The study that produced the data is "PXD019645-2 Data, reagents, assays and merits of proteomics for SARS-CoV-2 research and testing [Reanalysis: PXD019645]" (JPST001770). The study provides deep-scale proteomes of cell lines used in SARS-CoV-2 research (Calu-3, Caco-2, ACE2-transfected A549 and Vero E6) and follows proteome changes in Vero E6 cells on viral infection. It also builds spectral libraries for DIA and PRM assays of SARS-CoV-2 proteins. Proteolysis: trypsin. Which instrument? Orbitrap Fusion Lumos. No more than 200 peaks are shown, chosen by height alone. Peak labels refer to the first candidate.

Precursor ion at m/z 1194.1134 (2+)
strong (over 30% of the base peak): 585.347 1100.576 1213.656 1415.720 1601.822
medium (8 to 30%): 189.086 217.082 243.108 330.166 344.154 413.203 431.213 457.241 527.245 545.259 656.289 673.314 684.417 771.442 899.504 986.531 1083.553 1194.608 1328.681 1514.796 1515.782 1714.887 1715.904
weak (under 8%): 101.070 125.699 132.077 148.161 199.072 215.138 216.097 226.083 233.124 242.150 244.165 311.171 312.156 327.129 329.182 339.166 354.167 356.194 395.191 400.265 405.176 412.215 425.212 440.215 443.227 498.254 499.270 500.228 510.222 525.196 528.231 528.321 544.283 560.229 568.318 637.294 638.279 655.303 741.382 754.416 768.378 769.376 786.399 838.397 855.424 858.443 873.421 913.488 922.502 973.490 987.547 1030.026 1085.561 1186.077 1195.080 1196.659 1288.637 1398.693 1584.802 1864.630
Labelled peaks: 101.070 imm(Q), 189.086 a2, 199.072 b2-H2O, 215.138 internal-IT, 216.097 internal-TN, 217.082 b2, 242.150 internal-QL, 243.108 internal-NQ, 244.165 y2, 311.171 internal-ITN-H2O, 312.156 b3-H2O, 329.182 internal-ITN, 330.166 b3, 344.154 internal-TNQ, 356.194 internal-NQL, 400.265 y3, 413.203 b4-H2O, 431.213 b4, 443.227 internal-NQLS, 457.241 internal-ITNQ, 527.245 b5-H2O, 528.231 b5-NH3, 528.321 y5, 545.259 b5, 568.318 y6-NH3, 585.347 y6, 655.303 b6-H2O, 656.289 b6-NH3, 673.314 b6, 684.417 y7, 754.416 y8-NH3, 768.378 b7-H2O, 769.376 b7-NH3, 771.442 y8, 786.399 b7, 855.424 b8-H2O, 873.421 b8, 899.504 y9, 986.531 y10, 1083.553 y11-NH3, 1100.576 y11, 1213.656 y12, 1328.681 y13, 1398.693 y14-NH3, 1415.720 y14, 1514.796 y15, 1584.802 y16-NH3, 1601.822 y16, 1714.887 y17, 1715.904 y17 isotope
Best candidate: SEITNQLSVSDINSQSVGGARPK (near certain)
Mods: none | Elemental formula: C98H167N31O38 | Calculated monoisotopic mass: 2386.2088 Da | Matched intensity: 82% | Cleavages seen: 19 of 22 | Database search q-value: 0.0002 | Precursor neutral mass: 2386.212 Da | Order not fixed by the main ion series: S1-E2, G19-A20, P22-K23